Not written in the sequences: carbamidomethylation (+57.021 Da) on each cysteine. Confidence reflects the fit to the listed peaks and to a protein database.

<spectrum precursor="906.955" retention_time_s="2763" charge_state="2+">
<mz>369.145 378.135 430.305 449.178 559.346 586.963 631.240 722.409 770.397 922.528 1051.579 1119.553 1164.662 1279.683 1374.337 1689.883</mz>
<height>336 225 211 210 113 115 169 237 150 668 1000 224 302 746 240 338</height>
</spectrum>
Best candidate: EAADFDIESIYELGLK (fairly high)
Mods: none
Chemical formula: C82H125N17O29
Calculated mass: 1811.8829 Da
Measured neutral mass: 1811.895 Da
Residues the ladder does not order: E1-F5, S9-I10, L13-K16
Ion assignments: b4-H2O (369.145); y4 (430.305); y5 (559.346); b6-H2O (631.240); y6 (722.409); y8 (922.528); y9 (1051.579); y10 (1164.662); y11 (1279.683)

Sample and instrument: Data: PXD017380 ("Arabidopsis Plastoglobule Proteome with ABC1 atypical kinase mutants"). Sample origin: Arabidopsis thaliana. Sample conditions: strain: Col-0; time: 2.5 weeks growth; medium: soil, 16 hour photoperiod. Proteins were proteolysed with trypsin. MS used: Q Exactive.